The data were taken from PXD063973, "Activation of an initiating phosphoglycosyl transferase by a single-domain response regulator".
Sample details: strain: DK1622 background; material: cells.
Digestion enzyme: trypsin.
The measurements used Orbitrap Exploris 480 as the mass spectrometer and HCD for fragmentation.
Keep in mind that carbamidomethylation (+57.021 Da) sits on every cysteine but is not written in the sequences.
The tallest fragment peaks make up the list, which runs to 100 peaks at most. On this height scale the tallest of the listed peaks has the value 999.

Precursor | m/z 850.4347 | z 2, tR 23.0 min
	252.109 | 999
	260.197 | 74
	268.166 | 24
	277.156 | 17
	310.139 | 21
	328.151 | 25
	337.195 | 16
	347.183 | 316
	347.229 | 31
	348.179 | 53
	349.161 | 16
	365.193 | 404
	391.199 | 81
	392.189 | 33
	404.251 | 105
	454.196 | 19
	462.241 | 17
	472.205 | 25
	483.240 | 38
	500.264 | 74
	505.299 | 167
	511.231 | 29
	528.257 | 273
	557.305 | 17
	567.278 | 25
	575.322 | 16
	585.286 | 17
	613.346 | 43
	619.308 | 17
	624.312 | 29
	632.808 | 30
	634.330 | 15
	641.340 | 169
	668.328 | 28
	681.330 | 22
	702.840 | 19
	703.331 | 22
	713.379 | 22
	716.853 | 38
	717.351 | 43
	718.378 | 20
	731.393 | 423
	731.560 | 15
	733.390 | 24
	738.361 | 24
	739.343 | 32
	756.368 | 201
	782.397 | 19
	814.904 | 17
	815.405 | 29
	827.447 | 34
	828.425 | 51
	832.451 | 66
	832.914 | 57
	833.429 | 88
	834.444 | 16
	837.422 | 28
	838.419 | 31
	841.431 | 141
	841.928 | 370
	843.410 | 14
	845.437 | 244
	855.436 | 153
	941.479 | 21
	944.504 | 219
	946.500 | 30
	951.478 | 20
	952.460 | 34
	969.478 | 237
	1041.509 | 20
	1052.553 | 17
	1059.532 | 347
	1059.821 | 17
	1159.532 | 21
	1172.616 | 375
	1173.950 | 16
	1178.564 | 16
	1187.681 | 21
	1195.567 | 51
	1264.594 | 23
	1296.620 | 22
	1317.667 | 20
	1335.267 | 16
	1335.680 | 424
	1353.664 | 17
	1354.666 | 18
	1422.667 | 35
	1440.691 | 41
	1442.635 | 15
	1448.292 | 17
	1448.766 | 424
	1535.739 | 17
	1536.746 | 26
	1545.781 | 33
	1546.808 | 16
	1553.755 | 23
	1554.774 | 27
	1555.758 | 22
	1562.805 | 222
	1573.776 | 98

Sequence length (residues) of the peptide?
The peptide has 15 residues.

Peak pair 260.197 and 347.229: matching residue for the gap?
The gap is 87.032, which matches serine (S), residue mass 87.032.

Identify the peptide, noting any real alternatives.
HNLYLDVNPETGSIK 99%

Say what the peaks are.
260.20 → y(2)+
347.23 → y(3)+
404.25 → y(4)+
505.30 → y(5)+
731.39 → y(7)+
845.44 → y(8)+
944.50 → y(9)+
1059.53 → y(10)+
1172.62 → y(11)+
1335.68 → y(12)+
1448.77 → y(13)+
1562.81 → y(14)+
252.11 → b(2)+
365.19 → b(3)+
528.26 → b(4)+
641.34 → b(5)+
756.37 → b(6)+
855.44 → b(7)+
969.48 → b(8)+
1195.57 → b(10)+
1296.62 → b(11)+
1553.76 → b(14)+
713.38 → y(7)-H2O+
1317.67 → y(12)-H2O+
1545.78 → y(14)-NH3+
347.18 → b(3)-H2O+
511.23 → b(4)-NH3+
624.31 → b(5)-NH3+
738.36 → b(6)-H2O+
739.34 → b(6)-NH3+
837.42 → b(7)-H2O+
952.46 → b(8)-NH3+
1422.67 → b(13)-H2O+
1535.74 → b(14)-H2O+
1536.75 → b(14)-NH3+
337.20 → a(3)+
500.26 → a(4)+
613.35 → a(5)+
827.45 → a(7)+
941.48 → a(8)+
841.43 → parent-H2O++
841.93 → parent-NH3++
277.16 → internal LY
310.14 → internal PET-H2O
328.15 → internal PET
391.20 → internal NLY
472.21 → internal PETGS
585.29 → internal PETGSI

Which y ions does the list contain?
y2, y3, y4, y5, y7, y8, y9, y10, y11, y12, y13 and y14.

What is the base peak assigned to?
m/z: 252.109 | Ion: b(2)+ | Description: the first 2 residues (HN), charge 1+